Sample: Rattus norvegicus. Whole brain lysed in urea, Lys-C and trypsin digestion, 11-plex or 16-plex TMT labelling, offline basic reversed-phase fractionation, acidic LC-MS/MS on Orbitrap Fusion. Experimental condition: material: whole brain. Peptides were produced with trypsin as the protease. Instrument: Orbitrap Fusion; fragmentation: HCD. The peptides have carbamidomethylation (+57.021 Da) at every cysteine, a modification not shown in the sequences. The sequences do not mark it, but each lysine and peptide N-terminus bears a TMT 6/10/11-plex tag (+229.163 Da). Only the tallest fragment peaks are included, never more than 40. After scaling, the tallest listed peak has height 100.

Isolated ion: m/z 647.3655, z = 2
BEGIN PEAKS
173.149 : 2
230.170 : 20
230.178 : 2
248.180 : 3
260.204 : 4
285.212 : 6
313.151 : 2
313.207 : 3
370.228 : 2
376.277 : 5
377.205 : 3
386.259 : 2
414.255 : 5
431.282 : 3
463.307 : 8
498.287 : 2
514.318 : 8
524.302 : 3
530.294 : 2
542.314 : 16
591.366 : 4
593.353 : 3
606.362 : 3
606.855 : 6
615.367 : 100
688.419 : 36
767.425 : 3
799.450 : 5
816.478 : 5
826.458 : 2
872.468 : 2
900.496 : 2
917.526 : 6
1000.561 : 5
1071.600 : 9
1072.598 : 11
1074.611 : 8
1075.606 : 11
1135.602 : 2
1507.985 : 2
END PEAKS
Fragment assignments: y1 +K 376.277; y2 +S 463.307; y3 +Q 591.366; y4 +P 688.419; y5 +Q 816.478; y6 +T 917.526; b1 +M[Oxidation] 377.205; y5-NH3 799.450; y6-NH3 900.496; b2-CH4SO 414.255; b3-CH4SO 542.314; b5-CH4SO 767.425; prec-CH4SO(2+) 615.367; internal PQS 313.151; cleaved tag 230.170
Assignment: M[Oxidation]TQPQSK, 99%
Modified residues: oxidation on M1
Formula: C49[13C]8H98N12[15N]2O17S
Theoretical neutral mass: 1292.7164 Da
Intensity explained: 68%
Protein's organism: Rattus norvegicus
Residues whose order the peaks leave open: none